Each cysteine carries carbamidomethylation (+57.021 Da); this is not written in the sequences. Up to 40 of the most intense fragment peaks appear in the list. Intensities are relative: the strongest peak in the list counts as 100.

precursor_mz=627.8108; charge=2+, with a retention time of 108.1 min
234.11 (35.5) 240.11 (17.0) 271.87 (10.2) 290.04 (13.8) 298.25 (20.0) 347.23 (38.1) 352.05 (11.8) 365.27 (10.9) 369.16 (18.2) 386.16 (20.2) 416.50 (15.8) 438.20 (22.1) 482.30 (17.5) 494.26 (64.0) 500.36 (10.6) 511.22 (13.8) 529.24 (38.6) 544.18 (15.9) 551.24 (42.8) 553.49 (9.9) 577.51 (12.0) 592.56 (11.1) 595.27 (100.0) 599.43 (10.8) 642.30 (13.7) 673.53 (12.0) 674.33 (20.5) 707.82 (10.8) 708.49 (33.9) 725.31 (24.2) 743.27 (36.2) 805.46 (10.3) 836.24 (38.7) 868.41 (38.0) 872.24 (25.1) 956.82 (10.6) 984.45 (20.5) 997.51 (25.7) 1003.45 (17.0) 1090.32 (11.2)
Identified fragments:
mz,ion
234.11,y2 +SK
347.23,y3 +L
494.26,y4 +F
595.27,y5 +T
298.25,y5^2
708.49,y6 +L
868.41,y7 +C
997.51,y8 +E
240.11,b2-H2O
369.16,b3-H2O
642.30,b5-H2O
743.27,b6-H2O
1003.45,b8-H2O
Assignment: EQECLTFLSK, very high, 99%
Bonds covered: 7 of 9 | Observed mass: 1253.607 Da | Residues whose order the peaks leave open: E1-Q2, S9-K10

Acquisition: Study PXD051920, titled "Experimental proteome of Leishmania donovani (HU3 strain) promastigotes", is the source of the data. Sample organism: Leishmania donovani. Experimental condition: strain: HU3; material: promastigote cells; time: mid-logarithmic growth phase; medium: RPMI with 10% fetal bovine serum and hemin. The protein sample was treated with trypsin for digestion. Run on LTQ Orbitrap Velos. The fragment scans are low resolution (about ±0.5 m/z).